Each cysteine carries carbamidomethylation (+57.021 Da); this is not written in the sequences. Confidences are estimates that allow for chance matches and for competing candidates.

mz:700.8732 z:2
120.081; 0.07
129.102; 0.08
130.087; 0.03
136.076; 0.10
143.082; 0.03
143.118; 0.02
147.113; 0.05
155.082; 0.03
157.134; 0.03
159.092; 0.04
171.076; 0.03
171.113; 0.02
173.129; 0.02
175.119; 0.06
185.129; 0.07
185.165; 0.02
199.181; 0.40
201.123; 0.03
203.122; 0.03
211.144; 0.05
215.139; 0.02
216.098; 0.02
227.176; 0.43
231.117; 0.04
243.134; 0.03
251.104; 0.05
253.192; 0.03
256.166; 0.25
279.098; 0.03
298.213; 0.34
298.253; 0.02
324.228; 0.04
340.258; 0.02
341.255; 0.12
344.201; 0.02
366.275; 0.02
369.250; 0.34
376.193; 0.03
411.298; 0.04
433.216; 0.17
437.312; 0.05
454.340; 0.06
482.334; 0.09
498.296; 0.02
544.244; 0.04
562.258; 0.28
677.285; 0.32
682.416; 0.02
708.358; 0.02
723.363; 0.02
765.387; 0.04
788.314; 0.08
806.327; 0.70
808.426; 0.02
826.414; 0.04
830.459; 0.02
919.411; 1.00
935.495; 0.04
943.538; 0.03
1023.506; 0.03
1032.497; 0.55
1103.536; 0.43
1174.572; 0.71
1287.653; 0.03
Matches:
1) LLAALLEDEGGSGR | 0.99
Mods: none
Molecular formula: C59H101N17O22
Calculated monoisotopic mass: 1399.7307 Da
Mass error: +0.8 ppm
Matched intensity: 84%
Bonds covered: 11 of 13
Species: Homo sapiens
Peak assignments:
919.411	y9
1174.572	y12
806.327	y8
1032.497	y10
1103.536	y11
227.176	b2
199.181	a2
369.250	b4
298.213	b3
677.285	y7
562.258	y6
256.166	internal-LAA
433.216	y5
341.255	a4
482.334	b5
788.314	y8-H2O
185.129	internal-LA
454.340	a5
175.119	y1
544.244	y6-H2O
1287.653	y13
157.134	internal-LA-CO
143.082	internal-AA
243.134	internal-LE
376.193	y4
215.139	internal-LE-CO

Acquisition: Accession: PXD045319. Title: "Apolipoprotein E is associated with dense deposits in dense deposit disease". The material is from Homo sapiens. The sample: material: laser-microdissected glomeruli (FFPE kidney biopsy). Digest: trypsin.